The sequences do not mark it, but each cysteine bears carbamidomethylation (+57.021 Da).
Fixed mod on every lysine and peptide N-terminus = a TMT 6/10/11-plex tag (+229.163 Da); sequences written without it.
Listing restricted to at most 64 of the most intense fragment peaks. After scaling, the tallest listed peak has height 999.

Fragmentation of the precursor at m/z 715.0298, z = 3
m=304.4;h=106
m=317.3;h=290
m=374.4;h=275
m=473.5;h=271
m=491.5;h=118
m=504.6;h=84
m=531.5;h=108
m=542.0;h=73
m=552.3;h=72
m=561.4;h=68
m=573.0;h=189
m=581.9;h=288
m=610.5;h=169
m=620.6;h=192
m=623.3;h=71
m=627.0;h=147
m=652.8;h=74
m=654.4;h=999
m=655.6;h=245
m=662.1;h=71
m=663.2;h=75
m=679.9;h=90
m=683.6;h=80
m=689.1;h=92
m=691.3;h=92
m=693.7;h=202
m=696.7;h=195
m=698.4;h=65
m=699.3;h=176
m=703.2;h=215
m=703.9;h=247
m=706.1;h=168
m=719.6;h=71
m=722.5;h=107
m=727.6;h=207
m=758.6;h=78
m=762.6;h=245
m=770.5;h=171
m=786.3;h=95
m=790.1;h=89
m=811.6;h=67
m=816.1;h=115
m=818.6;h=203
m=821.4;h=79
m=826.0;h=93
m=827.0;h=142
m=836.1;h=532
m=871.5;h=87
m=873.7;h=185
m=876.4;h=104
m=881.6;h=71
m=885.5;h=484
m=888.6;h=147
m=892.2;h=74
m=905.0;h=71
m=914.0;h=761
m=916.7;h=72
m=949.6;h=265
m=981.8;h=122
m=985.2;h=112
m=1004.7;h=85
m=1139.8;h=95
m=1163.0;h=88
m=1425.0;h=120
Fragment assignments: {"y3": 317.3, "y4": 374.4, "y5": 473.5, "y6": 620.6, "y7": 719.6, "y8": 818.6, "y9": 981.8, "y9++": 491.5, "y10++": 542.0, "y11": 1139.8, "y13++": 693.7, "b5": 758.6, "b6": 873.7, "b7": 1004.7, "b9++": 581.9, "b11": 1425.0, "b12++": 762.6, "b13++": 836.1, "b14++": 885.5, "b15++": 914.0, "b16++": 949.6, "b17++": 985.2, "y11-H2O++": 561.4, "b9-H2O++": 573.0, "b10-H2O++": 654.4}
ID: DATLQDMGTYVVM[Oxidation]VGAAR [secure]
Modifications: oxidation on M13
Calculated mass: 2142.0652 Da
Precursor error: +1.1 ppm
Cleavages seen: 13 of 17
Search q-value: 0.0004
Protein match: Titin (Ttn, A2ASS6)
Protein positions: 14401-14418
Protein's organism: Mus musculus
Precursor neutral mass: 2142.068 Da
Residues whose order the peaks leave open: D1-Q5

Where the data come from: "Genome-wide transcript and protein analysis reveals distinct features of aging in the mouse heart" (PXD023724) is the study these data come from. The sample is from Mus musculus. Recorded for this sample: strain: Diversity Outbred; material: heart; mixed in run: 10 mice of ages 6, 12 and 18 months, both sexes. The sample was digested using trypsin. Note that the data were acquired on Orbitrap Fusion with CID fragmentation. MS2 resolution: low (0.5 m/z tolerance).